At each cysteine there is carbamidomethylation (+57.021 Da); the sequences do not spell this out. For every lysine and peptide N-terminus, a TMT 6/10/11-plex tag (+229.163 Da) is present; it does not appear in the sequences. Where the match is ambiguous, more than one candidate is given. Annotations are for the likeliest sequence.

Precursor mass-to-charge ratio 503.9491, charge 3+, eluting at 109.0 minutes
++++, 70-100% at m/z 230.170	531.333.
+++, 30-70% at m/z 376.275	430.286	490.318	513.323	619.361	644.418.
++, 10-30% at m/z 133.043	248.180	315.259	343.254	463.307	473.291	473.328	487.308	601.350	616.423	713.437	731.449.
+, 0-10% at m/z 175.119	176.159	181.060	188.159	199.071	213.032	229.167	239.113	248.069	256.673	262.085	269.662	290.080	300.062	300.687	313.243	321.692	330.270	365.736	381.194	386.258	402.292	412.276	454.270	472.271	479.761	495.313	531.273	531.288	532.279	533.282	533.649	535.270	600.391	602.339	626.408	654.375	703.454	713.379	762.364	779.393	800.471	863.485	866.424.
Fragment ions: 376.275 [y1], 490.318 [y2], 619.361 [y3], 779.393 [y4], 866.424 [y5], 343.254 [b1], 430.286 [b2], 531.333 [b3], 644.418 [b4], 731.449 [b5], 473.291 [y2-NH3], 601.350 [y3-H2O], 602.339 [y3-NH3], 762.364 [y4-NH3], 381.194 [y4-H2O^2], 412.276 [b2-H2O], 513.323 [b3-H2O], 626.408 [b4-H2O], 713.437 [b5-H2O], 315.259 [a1], 402.292 [a2], 616.423 [a4], 703.454 [a5], 248.069 [internal SC], 262.085 [internal CE-CO], 290.080 [internal CE], 133.043 [imm C(cam)], 230.170 [cleaved tag]
Peptide call: ISTLSCENK
Reliability: 0.99
Lower-ranked matches: none close
Mods: only the fixed ones
Elemental formula: C58[13C]8H114N14[15N]2O21S
Monoisotopic mass: 1508.8274 Da
Mass error: -1.3 ppm
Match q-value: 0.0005
Protein: Interleukin-18 (IL18, Q14116)
Location: 107-115
Taxon: Homo sapiens
Neutral mass: 1508.825 Da
Stretches of unproven order: none

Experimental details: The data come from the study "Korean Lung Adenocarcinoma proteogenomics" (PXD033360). The sample was sourced from Homo sapiens. Sample details: material: lung tissue; clinical group: never-smoker lung adenocarcinoma without EGFR or ALK alteration; extract: tryptic peptides, high-pH reversed-phase fraction, global proteome; fraction: 6. The protease used was trypsin. Measured on Q Exactive (HCD).